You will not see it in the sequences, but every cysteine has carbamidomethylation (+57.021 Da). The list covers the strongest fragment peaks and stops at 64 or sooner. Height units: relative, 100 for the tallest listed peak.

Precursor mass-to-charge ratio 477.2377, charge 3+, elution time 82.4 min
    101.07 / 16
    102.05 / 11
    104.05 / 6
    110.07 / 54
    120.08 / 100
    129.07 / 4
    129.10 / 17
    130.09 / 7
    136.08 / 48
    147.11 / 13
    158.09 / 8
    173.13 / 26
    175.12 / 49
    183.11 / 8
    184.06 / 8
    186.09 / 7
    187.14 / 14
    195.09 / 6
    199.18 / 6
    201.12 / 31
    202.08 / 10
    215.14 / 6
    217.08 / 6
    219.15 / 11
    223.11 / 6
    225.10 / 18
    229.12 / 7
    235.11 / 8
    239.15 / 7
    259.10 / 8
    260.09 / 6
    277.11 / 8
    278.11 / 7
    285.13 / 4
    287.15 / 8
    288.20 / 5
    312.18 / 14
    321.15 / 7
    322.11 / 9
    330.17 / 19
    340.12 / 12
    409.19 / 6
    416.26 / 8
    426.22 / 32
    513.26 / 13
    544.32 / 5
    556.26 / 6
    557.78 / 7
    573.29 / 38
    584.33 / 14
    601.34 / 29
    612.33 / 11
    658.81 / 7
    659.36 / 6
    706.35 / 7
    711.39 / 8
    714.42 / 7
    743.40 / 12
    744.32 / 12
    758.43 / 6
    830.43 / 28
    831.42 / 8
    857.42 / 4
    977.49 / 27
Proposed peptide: LDSHFSGLFNHR - 0.99
Monoisotopic mass: 1428.6898 Da | Error: +1.0 ppm | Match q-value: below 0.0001 | Source protein: E3 ubiquitin-protein ligase TRIM47 (Trim47, Q8C0E3) | Taxon: Mus musculus | Residues whose order the peaks leave open: S6-G7
Fragment matches:
- 110.07: H immonium
- 120.08: F immonium
- 158.09: y1-NH3
- 175.12: y1
- 201.12: a2
- 225.10: SH internal
- 229.12: b2
- 235.11: FS internal
- 285.13: HF internal
- 287.15: y4²⁺
- 312.18: y2
- 322.11: DSH-H2O internal
- 340.12: DSH internal
- 409.19: y3-NH3
- 426.22: y3
- 556.26: y4-NH3
- 557.78: y9²⁺
- 573.29: y4
- 658.81: y11²⁺
- 744.32: b7
- 830.43: y7
- 857.42: b8
- 977.49: y8
Another precursor seems to contribute: VRPCVVYGGAEIGQQIR (4+), giving y2 288.20, y3 416.26, b4 513.26, y4 544.32, y5 601.34, b5 612.33, b6 711.39, y6 714.42

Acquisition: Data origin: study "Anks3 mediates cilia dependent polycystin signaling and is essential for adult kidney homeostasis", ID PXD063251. The sample comes from Mus musculus. Sample conditions: strain: Pkd1 flox/flox; Pax8rtTA; TetOCre; material: primary kidney cell culture; extract: anti-Anks3 immunoprecipitate, 75 kDa gel band. The protease used was trypsin. Instrument used: Q Exactive Plus.